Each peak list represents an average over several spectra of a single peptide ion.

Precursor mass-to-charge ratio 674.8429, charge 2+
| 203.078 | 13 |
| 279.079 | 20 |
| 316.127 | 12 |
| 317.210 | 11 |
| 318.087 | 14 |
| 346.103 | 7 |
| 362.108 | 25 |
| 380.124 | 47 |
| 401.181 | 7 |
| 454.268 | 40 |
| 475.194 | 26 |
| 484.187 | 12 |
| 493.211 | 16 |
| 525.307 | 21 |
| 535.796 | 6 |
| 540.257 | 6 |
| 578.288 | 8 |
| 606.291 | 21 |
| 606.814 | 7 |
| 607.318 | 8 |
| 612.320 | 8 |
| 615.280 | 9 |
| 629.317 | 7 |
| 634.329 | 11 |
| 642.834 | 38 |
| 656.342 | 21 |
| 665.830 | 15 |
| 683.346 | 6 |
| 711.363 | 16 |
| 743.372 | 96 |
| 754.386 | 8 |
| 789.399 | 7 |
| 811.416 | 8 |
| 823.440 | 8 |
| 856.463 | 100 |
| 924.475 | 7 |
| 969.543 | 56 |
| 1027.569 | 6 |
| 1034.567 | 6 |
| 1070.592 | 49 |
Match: M[Oxidation]MTILSMAHGLK (uncertain, 60%); MM[Oxidation]TILSMAHGLK (outside chance, 35%)
The peaks do not settle the modification site.
Peak labels, assuming the first: y8 856.463; y7 743.372; y9 969.543; y10 1070.592; b3 380.124; y4 454.268; prec-CH4SO^2+ 642.834; b4-H2O 475.194; b3-H2O 362.108; y6 656.342; b5 606.291; y5 525.307; b2 279.079; b4 493.211; prec-H2O^2+ 665.830; internal-MA 203.078; b3-CH4SO 316.127; y3 317.210; a5 578.288; b6-CH4SO 629.317; y10^2+ 535.796

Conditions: The sample was sourced from Zea mays. Spectra were acquired by CID fragmentation.